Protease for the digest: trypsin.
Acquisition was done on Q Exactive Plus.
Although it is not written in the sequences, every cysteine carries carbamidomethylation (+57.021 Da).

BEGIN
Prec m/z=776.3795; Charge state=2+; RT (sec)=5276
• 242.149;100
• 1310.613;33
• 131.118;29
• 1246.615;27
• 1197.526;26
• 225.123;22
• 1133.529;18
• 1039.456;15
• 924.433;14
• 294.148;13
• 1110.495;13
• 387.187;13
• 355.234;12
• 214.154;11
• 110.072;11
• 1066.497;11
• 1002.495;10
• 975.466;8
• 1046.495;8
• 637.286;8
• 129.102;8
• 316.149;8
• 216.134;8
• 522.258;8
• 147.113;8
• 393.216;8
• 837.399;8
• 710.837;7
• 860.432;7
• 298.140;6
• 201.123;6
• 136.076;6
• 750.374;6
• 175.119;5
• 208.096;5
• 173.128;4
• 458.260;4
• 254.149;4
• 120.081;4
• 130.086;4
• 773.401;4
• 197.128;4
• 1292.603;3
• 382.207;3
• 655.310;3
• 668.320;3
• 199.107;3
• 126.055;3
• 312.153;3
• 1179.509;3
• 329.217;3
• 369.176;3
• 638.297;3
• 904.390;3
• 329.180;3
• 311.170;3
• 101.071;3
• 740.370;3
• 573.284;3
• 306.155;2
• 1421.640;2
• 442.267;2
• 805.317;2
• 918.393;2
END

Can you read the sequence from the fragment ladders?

The precursor sits at m/z 776.3795 with charge 2+, so the neutral mass is 1550.744 Da.

Stepping through the y ions from the C-terminus, beginning from water plus a proton (19.018):
y1 147.113: +128.095 = K
y2 294.148: +147.035 = M(+15.99)
y3 393.216: +99.068 = V
y4 522.258: +129.042 = E
y5 637.286: +115.028 = D
y6 750.374: +113.088 = L/I
y7 837.399: +87.025 = S
y8 924.433: +87.034 = S
y9 1039.456: +115.023 = D
y10 1110.495: +71.039 = A
y11 1197.526: +87.031 = S
y12 1310.613: +113.087 = L/I
Last y ion to whole peptide (MH+): 241.14 = a gap, perhaps L/I + Q

b ladder from the N-terminus, baseline proton = 1.007:
b2 242.149: +241.142 = a gap, perhaps L/I + Q
b3 355.234: +113.085 = L/I
b4 442.267: +87.033 = S

Combined: <241.142>LSADSSLDEVM(+15.99)K. These steps give only the mass of each gap. Leu and Ile weigh the same, so both are written L.

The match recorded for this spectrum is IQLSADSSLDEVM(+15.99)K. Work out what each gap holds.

IQ weighs 241.143, for the gap of 241.142.
Its calculated mass is 1550.750 Da, and the precursor gives 1550.744.

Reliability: almost certain
Fragment assignments: 242.149 -> b2+, 1310.613 -> y12+, 1246.615 -> y12-CH4SO+, 1197.526 -> y11+, 225.123 -> b2-NH3+, 1133.529 -> y11-CH4SO+, 1039.456 -> y9+, 924.433 -> y8+, 294.148 -> y2+, 1110.495 -> y10+, 387.187 -> int(LSAD), 355.234 -> b3+, 214.154 -> a2+, 975.466 -> y9-CH4SO+, 1046.495 -> y10-CH4SO+, 637.286 -> y5+, 129.102 -> y1-H2O+, 316.149 -> int(SLD), 522.258 -> y4+, 147.113 -> y1+, 393.216 -> y3+, 837.399 -> y7+, 710.837 -> y13-H2O++, 860.432 -> y8-CH4SO+, 298.140 -> int(SLD-H2O), 201.123 -> int(LS), 750.374 -> y6+, 173.128 -> int(LS-CO), 458.260 -> y4-CH4SO+, 130.086 -> y1-NH3+, 773.401 -> y7-CH4SO+, 1292.603 -> y12-H2O+, 1179.509 -> y11-H2O+, 329.217 -> y3-CH4SO+, 329.180 -> int(QLS), 311.170 -> int(QLS-H2O), 101.071 -> imm(Q), 573.284 -> y5-CH4SO+, 1421.640 -> y13-NH3+, 442.267 -> b4+